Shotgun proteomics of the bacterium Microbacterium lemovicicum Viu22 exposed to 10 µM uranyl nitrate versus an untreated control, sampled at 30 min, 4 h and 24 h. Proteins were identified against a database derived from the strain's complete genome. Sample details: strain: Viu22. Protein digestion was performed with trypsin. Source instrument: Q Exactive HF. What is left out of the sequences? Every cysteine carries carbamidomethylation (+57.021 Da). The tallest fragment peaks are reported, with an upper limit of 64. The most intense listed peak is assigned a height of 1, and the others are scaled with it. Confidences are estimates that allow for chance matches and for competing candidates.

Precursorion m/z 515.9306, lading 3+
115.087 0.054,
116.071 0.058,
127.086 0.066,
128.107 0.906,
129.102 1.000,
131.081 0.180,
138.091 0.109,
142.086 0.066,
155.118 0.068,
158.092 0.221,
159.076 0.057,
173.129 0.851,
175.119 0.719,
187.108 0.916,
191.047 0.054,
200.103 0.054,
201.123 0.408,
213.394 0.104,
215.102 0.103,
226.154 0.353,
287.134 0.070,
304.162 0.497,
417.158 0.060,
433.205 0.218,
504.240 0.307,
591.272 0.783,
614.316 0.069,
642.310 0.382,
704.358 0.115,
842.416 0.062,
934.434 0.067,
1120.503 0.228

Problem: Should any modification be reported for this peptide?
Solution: No, there is none to report.

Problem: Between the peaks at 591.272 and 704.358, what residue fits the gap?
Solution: Observed difference: 113.086. Matching residue: leucine or isoleucine (L/I). Residue mass: 113.084.

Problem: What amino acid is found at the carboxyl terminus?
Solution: Arginine (R).

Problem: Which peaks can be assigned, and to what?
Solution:
175.119,y1
304.162,y2
433.205,y3
504.240,y4
591.272,y5
704.358,y6
934.434,y8
1120.503,y10
201.123,b2
842.416,b8
158.092,y1-NH3
287.134,y2-NH3
173.129,a2
131.081,SA-CO internal
159.076,SA internal
226.154,PK internal
417.158,GETE internal
642.310,PKGETE internal

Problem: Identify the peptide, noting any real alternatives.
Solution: VTPKGETELSAEER
ID confidence: near certain
Also possible: none close

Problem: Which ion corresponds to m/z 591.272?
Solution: m/z 591.272 corresponds to y5, i.e. the last 5 residues (SAEER), charge 1+.

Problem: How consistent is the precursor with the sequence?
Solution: Taking 515.9300 as the calculated m/z, the error equals +1.1 ppm.

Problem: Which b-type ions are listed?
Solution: b2 and b8.